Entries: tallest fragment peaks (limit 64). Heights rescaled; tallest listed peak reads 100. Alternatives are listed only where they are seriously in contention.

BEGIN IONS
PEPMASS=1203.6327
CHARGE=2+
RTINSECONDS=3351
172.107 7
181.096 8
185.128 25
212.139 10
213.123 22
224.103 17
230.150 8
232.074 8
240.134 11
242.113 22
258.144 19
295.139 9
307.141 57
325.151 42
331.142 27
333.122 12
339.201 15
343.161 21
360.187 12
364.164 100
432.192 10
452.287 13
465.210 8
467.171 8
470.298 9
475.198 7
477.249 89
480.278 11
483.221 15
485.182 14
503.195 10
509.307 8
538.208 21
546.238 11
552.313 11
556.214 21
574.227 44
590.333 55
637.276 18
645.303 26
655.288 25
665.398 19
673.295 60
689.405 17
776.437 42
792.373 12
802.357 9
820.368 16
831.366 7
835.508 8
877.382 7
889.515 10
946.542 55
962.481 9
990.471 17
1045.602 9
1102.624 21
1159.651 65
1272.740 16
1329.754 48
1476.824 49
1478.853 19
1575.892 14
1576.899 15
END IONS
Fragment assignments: 224.103 (internal PGS-H2O) | 230.150 (a2) | 232.074 (internal C[+57.0215]A) | 240.134 (b2-H2O) | 242.113 (internal PGS) | 258.144 (b2) | 307.141 (y2) | 331.142 (internal C[+57.0215]AV) | 333.122 (internal TC[+57.0215]A) | 343.161 (internal TPGS) | 364.164 (y3) | 432.192 (internal TC[+57.0215]AV) | 477.249 (y4) | 503.195 (internal PGSTC[+57.0215]) | 574.227 (internal PGSTC[+57.0215]A) | 590.333 (y5) | 689.405 (y6) | 776.437 (y7) | 831.366 (b8) | 889.515 (y8) | 946.542 (y9) | 1045.602 (y10) | 1102.624 (y11) | 1159.651 (y12) | 1272.740 (y13) | 1329.754 (y14) | 1476.824 (y15) | 1575.892 (y16) | 1576.899 (y16 iso1)
Ranked matches:
- [+57.0215]-VTPGSTC[+57.0215]AVFGLGGVGLSVIIGC[+57.0215]K (confidence 70%)
Observed mass: 2405.251 Da

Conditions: Cleavage enzyme: trypsin. Fragmentation used: HCD.